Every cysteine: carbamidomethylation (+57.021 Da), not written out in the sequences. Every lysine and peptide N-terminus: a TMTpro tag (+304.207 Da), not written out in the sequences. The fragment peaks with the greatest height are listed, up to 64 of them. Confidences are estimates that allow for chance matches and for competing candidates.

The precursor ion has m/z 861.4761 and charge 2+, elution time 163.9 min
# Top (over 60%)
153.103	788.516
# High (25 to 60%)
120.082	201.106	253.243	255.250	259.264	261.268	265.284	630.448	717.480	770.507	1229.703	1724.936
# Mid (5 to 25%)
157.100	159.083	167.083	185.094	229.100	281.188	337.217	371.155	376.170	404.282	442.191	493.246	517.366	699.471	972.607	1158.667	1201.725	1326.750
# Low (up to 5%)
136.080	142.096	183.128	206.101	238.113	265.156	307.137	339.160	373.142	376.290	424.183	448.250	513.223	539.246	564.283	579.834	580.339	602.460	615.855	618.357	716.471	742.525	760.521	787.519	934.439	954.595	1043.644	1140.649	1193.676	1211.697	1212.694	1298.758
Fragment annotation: y_2 +FV at 265.156, y_4 +PM at 493.246, y_5 +A at 564.283, y_9 at 934.439, b_1 +V at 404.282, b_2 +I at 517.366, b_3 +I at 630.448, b_4 +S at 717.480, b_5 +A at 788.516, b_7 +PS at 972.607, b_8 +A at 1043.644, b_9 +D at 1158.667, b_10 +A at 1229.703, b_11 +P at 1326.750, b_4-18 at 699.471, b_5-18 at 770.507, b_7-18 at 954.595, b_9-18 at 1140.649, b_10-18 at 1211.697, a_1 at 376.290, a_3 at 602.460, a_5 at 760.521, a_11 at 1298.758, internal PM-28 at 201.106, internal PM at 229.100, internal PSAD at 371.155, internal PMF at 376.170, internal PSADA at 442.191, internal PSADAP at 539.246, imm F at 120.082, b_10-18 13C at 1212.694
Interpretation: VIISAPSADAPMFV, 0.75; alternatively VILSAPSADAPMFV, 0.25
I/L variants: identical fragment masses.

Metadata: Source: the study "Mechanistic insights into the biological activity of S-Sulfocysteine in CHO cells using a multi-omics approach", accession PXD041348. Taxonomy: Cricetulus griseus. Digest: trypsin. Which instrument? timsTOF Pro.